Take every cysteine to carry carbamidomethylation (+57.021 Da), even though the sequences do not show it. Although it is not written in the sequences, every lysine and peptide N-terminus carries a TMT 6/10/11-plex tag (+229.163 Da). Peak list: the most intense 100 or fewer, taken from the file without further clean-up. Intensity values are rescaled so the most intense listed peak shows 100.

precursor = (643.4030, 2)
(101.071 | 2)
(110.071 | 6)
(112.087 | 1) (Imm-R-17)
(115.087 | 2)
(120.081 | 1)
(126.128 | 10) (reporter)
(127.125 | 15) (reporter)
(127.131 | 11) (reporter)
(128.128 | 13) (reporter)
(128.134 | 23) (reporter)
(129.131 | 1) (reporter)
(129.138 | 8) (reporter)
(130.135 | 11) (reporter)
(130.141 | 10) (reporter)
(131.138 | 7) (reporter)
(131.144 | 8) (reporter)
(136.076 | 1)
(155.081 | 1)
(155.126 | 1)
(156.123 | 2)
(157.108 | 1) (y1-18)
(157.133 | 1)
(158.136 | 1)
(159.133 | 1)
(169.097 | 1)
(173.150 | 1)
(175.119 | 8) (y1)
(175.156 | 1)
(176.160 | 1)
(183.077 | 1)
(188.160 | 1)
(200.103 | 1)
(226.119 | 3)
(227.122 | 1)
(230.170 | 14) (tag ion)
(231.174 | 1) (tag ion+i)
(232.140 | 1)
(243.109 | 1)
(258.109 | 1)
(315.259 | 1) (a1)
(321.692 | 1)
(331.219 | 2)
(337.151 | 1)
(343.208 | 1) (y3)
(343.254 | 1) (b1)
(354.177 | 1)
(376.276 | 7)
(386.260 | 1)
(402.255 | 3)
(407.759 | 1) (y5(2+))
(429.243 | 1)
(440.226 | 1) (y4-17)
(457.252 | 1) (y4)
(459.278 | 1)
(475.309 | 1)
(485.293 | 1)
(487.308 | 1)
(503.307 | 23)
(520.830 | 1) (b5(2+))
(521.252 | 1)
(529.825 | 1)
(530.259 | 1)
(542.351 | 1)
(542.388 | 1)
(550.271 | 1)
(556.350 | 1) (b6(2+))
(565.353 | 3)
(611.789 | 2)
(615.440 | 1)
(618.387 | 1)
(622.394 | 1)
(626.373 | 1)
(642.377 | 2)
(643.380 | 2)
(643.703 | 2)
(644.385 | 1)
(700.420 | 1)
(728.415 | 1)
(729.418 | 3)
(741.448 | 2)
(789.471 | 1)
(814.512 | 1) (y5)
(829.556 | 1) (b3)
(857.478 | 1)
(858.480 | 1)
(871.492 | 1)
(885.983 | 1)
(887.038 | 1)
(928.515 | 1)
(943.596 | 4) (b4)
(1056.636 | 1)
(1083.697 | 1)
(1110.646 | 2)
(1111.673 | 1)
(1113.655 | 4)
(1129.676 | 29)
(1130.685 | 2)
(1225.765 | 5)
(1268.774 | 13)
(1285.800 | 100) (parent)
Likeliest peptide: IEKNPAR (probable)
Molecular formula: C51[13C]8H102N14[15N]2O15; Calculated mass: 1284.7920 Da; Precursor mass error: -0.4 ppm; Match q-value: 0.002; Taxon: Homo sapiens; Observed mass: 1284.791 Da; Order not shown by the fragments: none

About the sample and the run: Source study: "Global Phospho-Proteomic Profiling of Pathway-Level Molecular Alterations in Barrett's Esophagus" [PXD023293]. The origin of the sample is Homo sapiens. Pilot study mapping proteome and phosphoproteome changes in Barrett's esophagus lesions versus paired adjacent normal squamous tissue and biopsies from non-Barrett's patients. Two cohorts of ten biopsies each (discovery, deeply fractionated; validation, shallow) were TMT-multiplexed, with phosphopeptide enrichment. Sample details: material: esophageal biopsy; multiplexed: Barrett's esophagus, paired adjacent normal and non-Barrett's control biopsies. The proteins had been digested by trypsin. Acquisition was done on Q Exactive HF-X. Where isotope peaks gave a fragment's charge, it was converted to its singly charged m/z.